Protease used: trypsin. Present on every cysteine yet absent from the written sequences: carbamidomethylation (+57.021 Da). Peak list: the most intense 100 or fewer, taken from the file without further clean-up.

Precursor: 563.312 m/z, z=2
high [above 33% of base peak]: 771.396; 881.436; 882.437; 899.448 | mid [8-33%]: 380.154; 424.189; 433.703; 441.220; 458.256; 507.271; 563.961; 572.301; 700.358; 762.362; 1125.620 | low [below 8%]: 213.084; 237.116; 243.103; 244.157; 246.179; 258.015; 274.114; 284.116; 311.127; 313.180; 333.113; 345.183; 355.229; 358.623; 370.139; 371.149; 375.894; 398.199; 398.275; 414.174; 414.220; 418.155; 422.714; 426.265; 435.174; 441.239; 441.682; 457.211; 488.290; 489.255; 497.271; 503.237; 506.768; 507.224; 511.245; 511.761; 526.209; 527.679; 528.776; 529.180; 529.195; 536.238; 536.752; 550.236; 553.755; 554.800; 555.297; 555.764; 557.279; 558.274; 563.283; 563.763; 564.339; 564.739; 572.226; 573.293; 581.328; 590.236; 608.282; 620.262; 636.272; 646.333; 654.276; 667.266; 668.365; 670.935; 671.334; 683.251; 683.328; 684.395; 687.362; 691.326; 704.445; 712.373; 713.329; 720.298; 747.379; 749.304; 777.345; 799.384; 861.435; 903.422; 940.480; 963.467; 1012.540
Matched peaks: y2+ (246.179); y4+ (458.256); y5+ (572.301); y6+ (700.358); y7+ (771.396); y8+ (899.448); y9+ (1012.540); y9++ (506.768); b3+ (355.229); b4+ (426.265); b6+ (668.365); y6-NH3+ (683.328); y8-H2O+ (881.436); y8-NH3+ (882.437); y8-H2O++ (441.220); a4+ (398.275); precursor-NH3++ (554.800); precursor+ (1125.620); PD internal (213.084); IQAQ internal (441.239); precursor-NH3++ iso1 (555.297)
Suggested sequence: LIQAQNPDVK
Estimated confidence: 99%
Modifications: none | Formula: C49H84N14O16 | Matched intensity: 56% | Bonds covered: 7 of 9 | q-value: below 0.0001 | Residues whose order the peaks leave open: P7-D8, V9-K10